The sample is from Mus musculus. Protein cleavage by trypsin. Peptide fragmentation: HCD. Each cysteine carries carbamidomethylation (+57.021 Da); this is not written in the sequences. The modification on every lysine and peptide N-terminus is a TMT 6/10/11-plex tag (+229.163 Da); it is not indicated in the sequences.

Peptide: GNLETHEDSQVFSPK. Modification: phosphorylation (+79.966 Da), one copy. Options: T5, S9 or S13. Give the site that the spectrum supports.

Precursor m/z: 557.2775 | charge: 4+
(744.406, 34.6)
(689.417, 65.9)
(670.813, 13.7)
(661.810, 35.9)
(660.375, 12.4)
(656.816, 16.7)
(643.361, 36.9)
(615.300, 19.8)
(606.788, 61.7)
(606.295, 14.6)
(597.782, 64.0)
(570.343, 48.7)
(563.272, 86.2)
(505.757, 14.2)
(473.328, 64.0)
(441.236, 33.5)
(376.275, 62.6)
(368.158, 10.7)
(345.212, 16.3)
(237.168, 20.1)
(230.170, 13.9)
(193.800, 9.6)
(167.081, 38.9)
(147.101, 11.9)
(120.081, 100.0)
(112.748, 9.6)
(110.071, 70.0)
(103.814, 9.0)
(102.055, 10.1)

Position of the modification: S13. Written out: GNLETHEDSQVFS[Phospho]PK. Take b9²⁺ at 606.788 and b10²⁺ at 670.813: this evidence fits S13 and not S9. Modification at S13 explains b8²⁺ at 563.272, b9²⁺ at 606.788 and b5 at 744.406; modification at T5 does not.

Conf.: very strong
Fragment matches: [(376.275, "y1"), (473.328, "y2"), (237.168, "y2²⁺"), (643.361, "b4"), (744.406, "b5"), (441.236, "b6²⁺"), (505.757, "b7²⁺"), (563.272, "b8²⁺"), (606.788, "b9²⁺"), (670.813, "b10²⁺"), (689.417, "y4-H3PO4"), (345.212, "y4-H3PO4²⁺"), (597.782, "b9-H2O²⁺"), (661.810, "b10-H2O²⁺"), (368.158, "ETH internal"), (102.055, "immonium E"), (110.071, "immonium H"), (120.081, "immonium F"), (230.170, "whole tag")]